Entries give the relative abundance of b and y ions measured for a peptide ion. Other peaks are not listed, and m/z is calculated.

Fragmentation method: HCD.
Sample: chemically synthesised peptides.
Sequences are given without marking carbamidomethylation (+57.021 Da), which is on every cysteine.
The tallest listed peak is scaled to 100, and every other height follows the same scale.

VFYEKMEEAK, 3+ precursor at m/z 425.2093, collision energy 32
147.1128 58 y1
218.1499 89 y2
247.1441 23 b2
347.1925 24 y3
368.1889 18 y6++
432.7102 10 y7++
476.2351 39 y4
514.2419 72 y8++
587.7761 36 y9++
607.2756 95 y5
735.3705 100 y6
864.4131 76 y7
1027.4764 16 y8

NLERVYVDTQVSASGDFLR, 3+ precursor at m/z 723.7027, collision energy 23
175.1190 3 y1
228.1343 5 b2
426.7141 3 y8++
435.2714 3 y3
476.2484 6 y9++
495.2562 8 b8++
540.2776 3 y10++
545.7800 18 b9++
550.2984 3 y4
590.8015 3 y11++
607.3198 26 y5
609.8093 43 b10++
612.3464 6 b5
659.3435 32 b11++
694.3519 49 y6
702.8595 12 b12++
738.3781 2 b13++
765.3890 31 y7
775.4097 12 b6
781.8941 3 b14++
852.4210 100 y8
874.4781 18 b7
951.4894 29 y9
971.4869 3 y17++
989.5051 15 b8
1079.5480 3 y10
1090.5527 9 b9
1218.6113 20 b10
1317.6797 5 b11

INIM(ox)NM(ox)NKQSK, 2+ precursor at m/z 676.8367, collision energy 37
147.1128 13 y1
228.1343 100 b2
234.1448 31 y2
341.2183 13 b3
362.2034 15 y3
490.2984 11 y4
506.7311 6 y8++
563.2732 11 y9++
604.3413 17 y5
620.2947 7 y10++
751.3767 6 y6
865.4196 20 y7
1012.4550 14 y8